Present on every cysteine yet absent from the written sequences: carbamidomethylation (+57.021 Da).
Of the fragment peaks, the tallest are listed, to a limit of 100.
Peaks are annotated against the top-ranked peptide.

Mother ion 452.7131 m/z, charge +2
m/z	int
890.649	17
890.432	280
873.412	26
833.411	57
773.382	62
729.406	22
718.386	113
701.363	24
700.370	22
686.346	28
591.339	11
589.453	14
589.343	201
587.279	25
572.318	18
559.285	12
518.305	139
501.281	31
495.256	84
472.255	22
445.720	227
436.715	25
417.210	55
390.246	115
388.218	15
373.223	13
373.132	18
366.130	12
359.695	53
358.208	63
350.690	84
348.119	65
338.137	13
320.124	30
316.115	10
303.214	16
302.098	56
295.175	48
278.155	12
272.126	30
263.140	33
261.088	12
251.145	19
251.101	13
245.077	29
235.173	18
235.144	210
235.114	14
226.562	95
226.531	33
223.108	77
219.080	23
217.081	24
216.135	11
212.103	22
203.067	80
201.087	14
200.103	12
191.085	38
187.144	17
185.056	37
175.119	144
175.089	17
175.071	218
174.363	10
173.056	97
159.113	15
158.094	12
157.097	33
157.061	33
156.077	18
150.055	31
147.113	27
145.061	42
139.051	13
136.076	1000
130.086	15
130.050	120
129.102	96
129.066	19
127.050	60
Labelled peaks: 129.102 [y1-H2O] | 130.086 [y1-NH3] | 147.113 [y1] | 191.085 [a2] | 219.080 [b2] | 358.208 [y3] | 472.255 [y4] | 587.279 [y5] | 686.346 [y6] | 773.382 [y7]
Match: MSVDNPNK
Assignment confidence: highly likely
PTMs: none; Formula: C36H61N11O14S; Error: -0.4 ppm; Backbone bonds with an ion: 6 of 7; Measured neutral mass: 903.412 Da; Order not shown by the fragments: P6-N7

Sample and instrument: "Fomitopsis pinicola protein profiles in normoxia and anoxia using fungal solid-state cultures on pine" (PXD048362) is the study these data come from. Organism: Fomitopsis pinicola. Peptides were generated by digestion with trypsin. Acquired on Orbitrap Exploris 480.